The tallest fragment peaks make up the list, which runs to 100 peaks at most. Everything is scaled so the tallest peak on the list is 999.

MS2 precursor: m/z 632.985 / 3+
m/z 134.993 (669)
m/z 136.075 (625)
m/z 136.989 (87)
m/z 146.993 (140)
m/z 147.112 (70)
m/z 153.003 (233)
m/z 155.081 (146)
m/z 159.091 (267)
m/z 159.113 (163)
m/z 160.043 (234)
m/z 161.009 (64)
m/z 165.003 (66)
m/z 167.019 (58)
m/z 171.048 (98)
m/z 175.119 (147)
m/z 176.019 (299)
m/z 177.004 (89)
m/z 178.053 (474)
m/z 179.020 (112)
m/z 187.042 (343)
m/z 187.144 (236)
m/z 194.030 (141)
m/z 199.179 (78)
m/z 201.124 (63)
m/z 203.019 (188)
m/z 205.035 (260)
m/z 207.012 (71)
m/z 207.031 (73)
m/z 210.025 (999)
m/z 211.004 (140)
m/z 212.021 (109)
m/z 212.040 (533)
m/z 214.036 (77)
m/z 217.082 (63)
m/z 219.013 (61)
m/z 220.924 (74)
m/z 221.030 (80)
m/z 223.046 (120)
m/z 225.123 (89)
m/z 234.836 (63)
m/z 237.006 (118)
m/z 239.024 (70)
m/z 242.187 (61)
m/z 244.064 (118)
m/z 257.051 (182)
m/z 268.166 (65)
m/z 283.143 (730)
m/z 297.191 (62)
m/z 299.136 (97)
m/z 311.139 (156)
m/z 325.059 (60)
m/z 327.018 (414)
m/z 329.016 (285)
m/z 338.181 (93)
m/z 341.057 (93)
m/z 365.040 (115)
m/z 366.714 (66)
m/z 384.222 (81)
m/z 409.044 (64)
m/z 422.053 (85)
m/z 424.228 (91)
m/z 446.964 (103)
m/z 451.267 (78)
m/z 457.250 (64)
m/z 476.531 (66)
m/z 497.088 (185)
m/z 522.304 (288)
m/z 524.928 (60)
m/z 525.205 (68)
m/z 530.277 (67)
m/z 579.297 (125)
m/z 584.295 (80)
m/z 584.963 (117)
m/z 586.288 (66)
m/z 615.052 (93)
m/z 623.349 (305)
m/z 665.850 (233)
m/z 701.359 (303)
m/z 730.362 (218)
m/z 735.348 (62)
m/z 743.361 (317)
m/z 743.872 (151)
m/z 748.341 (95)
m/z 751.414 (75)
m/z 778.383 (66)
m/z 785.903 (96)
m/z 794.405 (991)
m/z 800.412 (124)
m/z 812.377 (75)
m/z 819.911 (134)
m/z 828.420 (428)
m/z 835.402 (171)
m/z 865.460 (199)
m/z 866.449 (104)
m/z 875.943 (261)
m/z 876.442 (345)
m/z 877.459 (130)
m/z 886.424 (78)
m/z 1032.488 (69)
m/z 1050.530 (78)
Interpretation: SGPGIMRGFEGGQTALYR (very strong, 99%)
PTMs: none
Calculated mass: 1895.9312 Da
From protein: Large ribosomal subunit protein uL15c (RPL15, P25873)
Location: 122-139
Neutral mass: 1895.933 Da
Order not fixed by the main ion series: S1-G2, M6-E10
Ions assigned:
136.075	immonium Y
828.420	y15++
743.361	y13++
623.349	y5
522.304	y4
865.460	y8
175.119	y1
819.911	y15-NH3++
584.963	y16+++
299.136	b4
338.181	y2
424.228	y8-H2O++
451.267	y3
886.424	b9-NH3
751.414	y6
1032.488	b10

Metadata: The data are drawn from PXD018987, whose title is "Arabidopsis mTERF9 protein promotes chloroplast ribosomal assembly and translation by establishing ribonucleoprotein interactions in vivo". Species of origin: Arabidopsis thaliana. The proteins had been digested by trypsin. Note that the instrument was Q Exactive.